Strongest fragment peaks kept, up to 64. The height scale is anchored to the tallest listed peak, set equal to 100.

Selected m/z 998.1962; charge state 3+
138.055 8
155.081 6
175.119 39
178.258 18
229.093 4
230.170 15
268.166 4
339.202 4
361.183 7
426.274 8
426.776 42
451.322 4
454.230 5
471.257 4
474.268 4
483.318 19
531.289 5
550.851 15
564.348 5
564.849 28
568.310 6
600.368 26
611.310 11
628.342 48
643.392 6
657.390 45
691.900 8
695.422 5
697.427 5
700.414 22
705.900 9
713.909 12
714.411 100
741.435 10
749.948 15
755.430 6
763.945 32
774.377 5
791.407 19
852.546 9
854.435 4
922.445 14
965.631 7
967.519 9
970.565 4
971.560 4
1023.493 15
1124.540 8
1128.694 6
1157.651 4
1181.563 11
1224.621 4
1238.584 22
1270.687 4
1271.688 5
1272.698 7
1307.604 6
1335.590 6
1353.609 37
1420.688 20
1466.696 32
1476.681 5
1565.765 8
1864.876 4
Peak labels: y1 at 175.119 | y3 at 361.183 | y4 at 474.268 | y5 at 531.289 | y6 at 628.342 | y7 at 791.407 | y8 at 922.445 | y9 at 1023.493 | y10 at 1124.540 | y11 at 1181.563 | y12 at 1238.584 | y13 at 1353.609 | y14 at 1466.696 | y15 at 1565.765 | y18 at 1864.876 | b2 at 852.546 | b2²⁺ at 426.776 | b3 at 965.631 | b3²⁺ at 483.318 | b4 at 1128.694 | b4²⁺ at 564.849 | b5²⁺ at 600.368 | b6²⁺ at 657.390 | b7²⁺ at 714.411 | b8²⁺ at 763.945 | y6-NH3 at 611.310 | y7-NH3 at 774.377 | y13-H2O at 1335.590 | b7-NH3²⁺ at 705.900 | b8-NH3²⁺ at 755.430 | internal-PG at 155.081 | internal-NN at 229.093 | internal-PGI at 268.166 | internal-PGIA at 339.202 | internal-PGIAD at 454.230
Top candidate: (+304.21)-K(+304.21)DLYANNVLS(+27.99)GGTTMYPGIADR - 90%
Bond coverage: 19 of 21

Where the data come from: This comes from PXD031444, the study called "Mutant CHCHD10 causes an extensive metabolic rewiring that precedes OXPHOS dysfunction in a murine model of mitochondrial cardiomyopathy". Biological source: Mus musculus. Recorded for this sample: material: heart. The digestion used trypsin. Acquisition: HCD on Orbitrap Fusion Lumos.